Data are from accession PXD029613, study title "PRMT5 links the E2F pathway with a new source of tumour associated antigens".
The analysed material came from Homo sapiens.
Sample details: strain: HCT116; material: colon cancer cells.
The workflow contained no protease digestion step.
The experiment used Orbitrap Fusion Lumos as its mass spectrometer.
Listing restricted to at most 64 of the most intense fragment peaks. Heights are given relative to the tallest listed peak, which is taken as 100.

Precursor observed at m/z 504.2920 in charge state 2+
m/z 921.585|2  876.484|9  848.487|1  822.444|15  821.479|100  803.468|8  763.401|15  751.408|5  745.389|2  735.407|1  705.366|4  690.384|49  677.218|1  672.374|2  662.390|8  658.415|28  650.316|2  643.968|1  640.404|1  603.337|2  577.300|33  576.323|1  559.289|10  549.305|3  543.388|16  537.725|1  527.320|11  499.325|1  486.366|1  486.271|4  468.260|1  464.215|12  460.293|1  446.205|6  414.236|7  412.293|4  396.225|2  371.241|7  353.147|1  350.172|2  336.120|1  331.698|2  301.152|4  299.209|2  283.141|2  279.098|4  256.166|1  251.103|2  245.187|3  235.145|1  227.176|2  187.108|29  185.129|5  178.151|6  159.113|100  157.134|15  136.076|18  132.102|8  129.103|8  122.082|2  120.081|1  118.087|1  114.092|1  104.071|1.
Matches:
- SVYDGKLLI (0.99)
Formula: C47H78N10O14
Calculated mass: 1006.5699 Da
Explained intensity: 64%
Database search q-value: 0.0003
Source protein: Serum paraoxonase/arylesterase 2 (PON2, Q15165)
Residues: 334-342
Species: Homo sapiens
Order not fixed by the main ion series: S1-V2
Peak assignments:
  132.10 y1
  245.19 y2
  486.37 y4
  543.39 y5
  658.42 y6
  821.48 y7
  187.11 b2
  350.17 b3
  650.32 b6
  763.40 b7
  876.48 b8
  114.09 y1-H2O
  227.18 y2-H2O
  640.40 y6-H2O
  803.47 y7-H2O
  745.39 b7-H2O
  159.11 a2
  735.41 a7
  848.49 a8
  251.10 internal YD-CO
  279.10 internal YD
  299.21 internal GKL
  301.15 internal DGK
  336.12 internal YDG
  412.29 internal GKLL
  414.24 internal DGKL
  464.22 internal YDGK
  136.08 imm(Y)